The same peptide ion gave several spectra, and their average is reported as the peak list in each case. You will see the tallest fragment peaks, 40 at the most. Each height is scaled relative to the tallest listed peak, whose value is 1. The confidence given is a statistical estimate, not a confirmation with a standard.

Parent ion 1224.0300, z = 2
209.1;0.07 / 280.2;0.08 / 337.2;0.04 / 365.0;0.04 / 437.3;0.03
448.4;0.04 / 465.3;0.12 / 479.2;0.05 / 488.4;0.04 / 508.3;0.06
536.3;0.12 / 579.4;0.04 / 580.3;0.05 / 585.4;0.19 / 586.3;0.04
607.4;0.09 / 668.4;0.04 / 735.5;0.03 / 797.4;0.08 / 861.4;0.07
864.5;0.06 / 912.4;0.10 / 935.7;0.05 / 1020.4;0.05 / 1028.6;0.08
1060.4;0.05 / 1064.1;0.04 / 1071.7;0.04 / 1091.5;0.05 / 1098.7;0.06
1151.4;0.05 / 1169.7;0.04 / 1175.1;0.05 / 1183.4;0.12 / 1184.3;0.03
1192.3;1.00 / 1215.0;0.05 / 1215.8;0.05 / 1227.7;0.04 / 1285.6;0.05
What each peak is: 437.3 a(4) | 448.4 b(4)-NH3 | 465.3 b(4) | 488.4 y(5) | 508.3 a(5) | 536.3 b(5) | 579.4 a(6) | 585.4 y(6) | 586.3 y(6) isotope | 607.4 b(6) | 735.5 b(7) | 861.4 y(8) | 864.5 b(8) | 935.7 b(9) | 1028.6 b(19)-H2O²⁺ | 1091.5 y(10) | 1098.7 b(10) | 1215.0 precursor-H2O²⁺ | 1227.7 b(11)
Matches:
1. KQAHAAQEAYEEDDEM[+15.9949]PGGAQR: near certain
Mods: oxidation on M16 | Intensity explained: 37% | Backbone bonds with an ion: 12 of 21 | Residues whose order the peaks leave open: K1-H4, E15-M16, G18-R22

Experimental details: The sample was prepared from Zea mays. Dissociation method: HCD. Expect fragment mass errors of up to 0.5 m/z.